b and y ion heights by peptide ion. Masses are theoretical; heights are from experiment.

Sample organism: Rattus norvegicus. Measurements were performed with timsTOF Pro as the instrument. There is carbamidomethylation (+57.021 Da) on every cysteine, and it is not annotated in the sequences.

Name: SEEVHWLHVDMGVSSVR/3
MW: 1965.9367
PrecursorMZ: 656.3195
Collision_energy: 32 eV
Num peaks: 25
217.082 622 b2
346.124 745 b3
361.219 710 y3
445.193 96 b4
448.251 464 y4
509.741 727 b8(2+)
543.772 438 y10(2+)
547.320 473 y5
559.275 902 b9(2+)
582.252 683 b5
600.314 517 y11(2+)
604.341 421 y6
616.788 491 b10(2+)
682.309 202 b11(2+)
693.353 683 y12(2+)
710.819 639 b12(2+)
735.382 833 y7
760.354 535 b13(2+)
761.883 999 y13(2+)
768.331 464 b6
811.417 605 y14(2+)
850.409 806 y8
875.938 447 y15(2+)
881.415 228 b7
949.477 412 y9

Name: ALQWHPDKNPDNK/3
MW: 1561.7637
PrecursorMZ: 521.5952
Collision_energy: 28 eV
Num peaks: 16
261.156 348 y2
313.187 747 b3
464.230 644 y8(2+)
473.235 451 y4
532.760 918 y9(2+)
545.775 607 b9(2+)
587.278 407 y5
625.799 740 y10(2+)
689.829 999 y11(2+)
715.373 363 y6
746.371 814 y12(2+)
830.400 326 y7
848.405 355 b7
927.453 969 y8
976.500 429 b8
1064.512 192 y9

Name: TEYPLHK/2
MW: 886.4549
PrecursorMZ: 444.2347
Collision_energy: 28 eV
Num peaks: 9
231.098 368 b2
284.172 999 y2
394.161 603 b3
397.256 341 y3
491.214 304 b4
494.309 737 y4
657.372 838 y5
741.357 161 b6
786.414 198 y6

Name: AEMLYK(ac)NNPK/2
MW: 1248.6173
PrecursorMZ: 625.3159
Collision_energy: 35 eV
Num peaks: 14
201.087 217 b2
244.166 142 y2
332.127 527 b3
358.208 179 y3
445.212 168 b4
472.251 303 y4
608.275 84 b5
642.357 901 y5
778.380 186 b6
805.420 999 y6
892.423 120 b7
918.504 516 y7
1006.466 157 b8
1049.545 228 y8

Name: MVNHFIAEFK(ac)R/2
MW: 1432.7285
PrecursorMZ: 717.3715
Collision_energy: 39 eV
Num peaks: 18
231.116 104 b2
345.159 285 b3
345.224 94 y2
482.218 467 b4
492.293 358 y3
621.336 257 y4
629.286 468 b5
692.373 976 y5
742.370 274 b6
805.457 999 y6
813.408 148 b7
942.450 179 b8
952.525 952 y7
1089.519 76 b9
1089.584 130 y8
1203.627 107 y9
1259.624 52 b10
1302.695 60 y10

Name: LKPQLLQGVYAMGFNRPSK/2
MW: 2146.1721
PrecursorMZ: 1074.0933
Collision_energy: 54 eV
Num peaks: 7
580.382 999 b5
601.342 547 y5
805.432 690 y7
821.524 749 b7
936.472 642 y8
1007.509 606 y9
1269.641 606 y11

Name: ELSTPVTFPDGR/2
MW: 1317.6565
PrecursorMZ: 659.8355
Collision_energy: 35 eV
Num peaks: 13
232.140 250 y2
347.167 221 y3
444.220 276 y4
591.289 332 y5
692.336 354 y6
791.405 145 y7
888.457 999 y8
972.504 67 b9
989.505 72 y9
1076.537 254 y10
1087.531 82 b10
1144.552 24 b11
1189.621 80 y11

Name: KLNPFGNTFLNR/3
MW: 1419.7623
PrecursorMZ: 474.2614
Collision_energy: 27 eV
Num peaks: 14
289.162 876 y2
356.229 342 b3
402.246 605 y3
436.735 999 b8(2+)
453.282 447 b4
549.314 789 y4
600.350 570 b5
650.362 648 y5
657.372 219 b6
764.405 596 y6
771.415 552 b7
821.426 403 y7
872.462 570 b8
968.495 280 y8

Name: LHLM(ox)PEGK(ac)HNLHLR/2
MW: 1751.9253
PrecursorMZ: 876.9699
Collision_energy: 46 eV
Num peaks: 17
251.150 367 b2
288.203 289 y2
364.234 999 b3
511.270 568 b4
538.346 387 y4
652.389 142 y5
737.365 279 b6
789.448 269 y6
959.553 309 y7
964.492 240 b8
1016.575 147 y8
1101.551 44 b9
1145.617 176 y9
1215.594 181 b10
1242.670 196 y10
1389.706 240 y11
1502.790 318 y12

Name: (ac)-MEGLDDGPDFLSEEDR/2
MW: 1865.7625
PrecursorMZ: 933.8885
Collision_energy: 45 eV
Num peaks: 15
290.146 727 y2
303.101 407 b2
360.122 601 b3
419.188 611 y3
473.206 524 b4
548.231 931 y4
635.263 999 y5
748.347 427 y6
760.282 601 b7
895.416 417 y7
972.362 194 b9
1107.495 999 y9
1119.430 427 b10
1164.517 97 y10
1394.571 417 y12

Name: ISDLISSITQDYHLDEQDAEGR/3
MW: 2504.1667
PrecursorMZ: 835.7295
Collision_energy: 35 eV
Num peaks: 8
316.150 726 b3
429.234 101 b4
629.350 262 b6
788.337 919 y13(2+)
938.919 656 y16(2+)
982.435 999 y17(2+)
1153.033 454 y20(2+)
1196.549 636 y21(2+)